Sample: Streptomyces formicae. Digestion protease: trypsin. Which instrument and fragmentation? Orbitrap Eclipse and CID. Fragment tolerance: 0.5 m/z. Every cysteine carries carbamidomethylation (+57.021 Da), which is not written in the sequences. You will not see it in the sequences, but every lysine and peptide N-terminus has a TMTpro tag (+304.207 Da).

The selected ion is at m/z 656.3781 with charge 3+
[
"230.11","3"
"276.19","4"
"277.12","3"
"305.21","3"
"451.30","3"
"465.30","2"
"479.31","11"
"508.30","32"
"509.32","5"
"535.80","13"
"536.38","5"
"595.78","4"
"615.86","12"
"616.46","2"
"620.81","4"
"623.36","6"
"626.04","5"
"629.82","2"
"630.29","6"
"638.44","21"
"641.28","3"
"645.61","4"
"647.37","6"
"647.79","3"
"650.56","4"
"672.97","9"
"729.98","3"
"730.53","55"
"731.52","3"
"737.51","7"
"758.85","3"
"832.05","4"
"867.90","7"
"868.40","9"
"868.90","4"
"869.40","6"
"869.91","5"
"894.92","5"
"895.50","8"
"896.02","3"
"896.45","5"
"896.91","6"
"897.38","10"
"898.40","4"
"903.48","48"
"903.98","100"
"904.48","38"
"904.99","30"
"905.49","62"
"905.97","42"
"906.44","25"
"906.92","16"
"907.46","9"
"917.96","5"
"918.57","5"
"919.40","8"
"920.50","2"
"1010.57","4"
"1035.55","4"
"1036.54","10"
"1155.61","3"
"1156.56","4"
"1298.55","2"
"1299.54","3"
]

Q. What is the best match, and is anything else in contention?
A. KGYLCNDGK (prob. 99%)

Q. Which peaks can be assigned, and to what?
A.
| m/z | ion |
|---|---|
| 451.30 | y1 |
| 479.31 | b3^2+ |
| 508.30 | y2 |
| 509.32 | y2 iso1 |
| 535.80 | b4^2+ |
| 615.86 | y8^2+ or b5^2+ |
| 623.36 | y3 |
| 672.97 | b6^2+ |
| 730.53 | b7^2+ |
| 758.85 | b8^2+ |
| 897.38 | y5 |
| 898.40 | y5 iso1 |
| 1010.57 | y6 |